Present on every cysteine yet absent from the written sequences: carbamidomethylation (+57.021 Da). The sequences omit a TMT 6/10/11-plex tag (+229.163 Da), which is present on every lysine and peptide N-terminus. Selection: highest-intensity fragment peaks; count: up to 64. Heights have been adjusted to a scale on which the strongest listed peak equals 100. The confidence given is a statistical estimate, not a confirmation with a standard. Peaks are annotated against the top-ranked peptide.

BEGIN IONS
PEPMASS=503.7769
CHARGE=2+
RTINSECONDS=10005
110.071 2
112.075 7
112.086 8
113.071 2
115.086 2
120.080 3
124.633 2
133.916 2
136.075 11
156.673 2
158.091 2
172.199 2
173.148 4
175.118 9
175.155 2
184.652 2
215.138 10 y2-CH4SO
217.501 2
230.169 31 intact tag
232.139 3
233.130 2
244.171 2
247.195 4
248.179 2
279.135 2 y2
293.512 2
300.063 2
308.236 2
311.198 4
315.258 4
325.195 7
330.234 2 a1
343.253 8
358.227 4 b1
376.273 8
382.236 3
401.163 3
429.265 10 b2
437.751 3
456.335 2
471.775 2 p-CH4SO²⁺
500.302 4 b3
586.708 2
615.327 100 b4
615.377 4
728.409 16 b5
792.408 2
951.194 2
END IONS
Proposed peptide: QAADIM[+15.9949]L (0.90)
Calculated mass: 1005.5368 Da
Intensity explained: 57%
Protein's organism: Chlamydomonas reinhardtii
Residues the ladder does not order: M6-L7

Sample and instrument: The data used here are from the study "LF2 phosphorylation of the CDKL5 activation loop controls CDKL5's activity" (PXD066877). Origin (species): Chlamydomonas reinhardtii. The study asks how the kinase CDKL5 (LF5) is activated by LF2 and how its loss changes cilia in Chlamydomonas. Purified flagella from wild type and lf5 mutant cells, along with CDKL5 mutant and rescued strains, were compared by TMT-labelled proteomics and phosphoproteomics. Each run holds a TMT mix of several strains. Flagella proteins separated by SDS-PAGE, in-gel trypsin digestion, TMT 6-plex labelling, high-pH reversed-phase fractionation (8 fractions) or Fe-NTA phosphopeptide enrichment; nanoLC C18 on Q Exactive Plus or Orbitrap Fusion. Experimental condition: method: TMT 6-plex, Q Exactive Plus. Protein cleavage by trypsin. Note that fragmentation was by HCD.